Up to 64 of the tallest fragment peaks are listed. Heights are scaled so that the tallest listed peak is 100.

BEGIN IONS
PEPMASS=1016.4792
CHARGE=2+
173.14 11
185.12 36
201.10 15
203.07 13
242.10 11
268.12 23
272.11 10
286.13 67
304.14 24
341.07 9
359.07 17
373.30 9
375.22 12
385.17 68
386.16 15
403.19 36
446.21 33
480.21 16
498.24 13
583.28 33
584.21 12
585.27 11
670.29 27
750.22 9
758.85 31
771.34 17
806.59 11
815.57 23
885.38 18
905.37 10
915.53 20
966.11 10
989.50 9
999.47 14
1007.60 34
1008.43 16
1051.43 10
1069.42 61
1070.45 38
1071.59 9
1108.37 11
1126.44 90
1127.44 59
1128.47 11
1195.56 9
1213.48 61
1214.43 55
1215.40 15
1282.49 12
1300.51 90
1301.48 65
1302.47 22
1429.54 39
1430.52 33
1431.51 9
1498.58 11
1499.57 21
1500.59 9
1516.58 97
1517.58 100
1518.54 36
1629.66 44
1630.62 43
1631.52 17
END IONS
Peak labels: y1 +R(+10.01) 185.12, y2 +S 272.11, y3 +S 359.07, y4 +S 446.21, y5 +H 583.28, y6 +S 670.29, y7 +T 771.34, y8 +N 885.38, y10 +PS 1069.42, y11 +G 1126.44, y12 +S 1213.48, y13 +S 1300.51, y14 +E 1429.54, y15 +S 1516.58, y15++ 758.85, y16 +L 1629.66, y16++ 815.57, y19++ +TTV 966.11, b2 +TT 203.07, b3 +T 304.14, b4 +V 403.19, y3-H2O 341.07, y10-H2O 1051.43, y11-H2O 1108.37, y12-H2O 1195.56, y13-H2O 1282.49, y15-H2O 1498.58, y15-NH3 1499.57, b3-H2O 286.13, b4-H2O 385.17, b5-H2O 498.24, a4 375.22, y18++ or b19-H2O++ 915.53, precursor-H2O++ 1007.60, b4-H2O isotope 386.16, y5 isotope 584.21, y10 isotope 1070.45, y11 isotope 1127.44, y12 isotope 1214.43, y13 isotope 1301.48, y14 isotope 1430.52, y15-NH3 isotope 1500.59, y15 isotope 1517.58, y16 isotope 1630.62
Call: TTTVLSESSGPSNTSHSSSR(+10.01) (high)
Elemental formula: C73[13C]6H132N22[15N]4O36 | Theoretical neutral mass: 2030.9380 Da | Error: +2.9 ppm | Measured neutral mass: 2030.944 Da | Order not fixed by the main ion series: P11-S12

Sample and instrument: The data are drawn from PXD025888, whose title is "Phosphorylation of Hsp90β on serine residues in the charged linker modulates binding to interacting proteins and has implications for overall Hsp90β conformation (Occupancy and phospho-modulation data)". The sample under study is from Homo sapiens. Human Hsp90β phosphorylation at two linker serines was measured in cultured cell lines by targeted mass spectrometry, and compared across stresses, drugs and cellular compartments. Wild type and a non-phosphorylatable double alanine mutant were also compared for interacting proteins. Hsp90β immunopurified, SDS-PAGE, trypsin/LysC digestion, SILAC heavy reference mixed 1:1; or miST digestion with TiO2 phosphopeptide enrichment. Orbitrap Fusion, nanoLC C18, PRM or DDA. Data were collected on Orbitrap Fusion. Expect fragment mass errors of up to 0.5 m/z.